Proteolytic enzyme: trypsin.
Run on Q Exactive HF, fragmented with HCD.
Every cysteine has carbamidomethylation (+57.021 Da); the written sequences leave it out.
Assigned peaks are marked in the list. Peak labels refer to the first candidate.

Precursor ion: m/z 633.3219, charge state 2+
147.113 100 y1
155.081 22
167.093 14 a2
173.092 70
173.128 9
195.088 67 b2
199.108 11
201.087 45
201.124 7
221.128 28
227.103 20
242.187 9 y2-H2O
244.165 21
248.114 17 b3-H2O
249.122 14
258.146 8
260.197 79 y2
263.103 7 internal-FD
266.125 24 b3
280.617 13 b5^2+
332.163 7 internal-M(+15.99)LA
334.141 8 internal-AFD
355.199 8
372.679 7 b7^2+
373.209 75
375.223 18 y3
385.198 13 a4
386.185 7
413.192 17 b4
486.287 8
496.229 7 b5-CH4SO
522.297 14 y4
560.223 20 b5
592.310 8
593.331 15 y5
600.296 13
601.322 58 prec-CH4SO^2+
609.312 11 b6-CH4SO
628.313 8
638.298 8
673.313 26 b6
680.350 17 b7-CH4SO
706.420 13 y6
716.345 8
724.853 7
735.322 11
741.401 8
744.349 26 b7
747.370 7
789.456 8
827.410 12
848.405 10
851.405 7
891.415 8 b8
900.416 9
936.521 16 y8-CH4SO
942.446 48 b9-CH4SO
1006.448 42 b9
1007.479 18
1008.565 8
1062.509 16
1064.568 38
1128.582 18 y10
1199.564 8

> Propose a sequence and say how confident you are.
- HGAFM(+15.99)LAFDLK (confidence 99%)

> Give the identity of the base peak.
At m/z 147.113 the ion is y1, which denotes the last residue (K), charge 1+.

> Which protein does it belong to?
Alpha-1-acid glycoprotein 2 (Orm2, P07361), residues 126 to 136; it is shared, with other genes numbering 1.

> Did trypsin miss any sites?
No missed sites.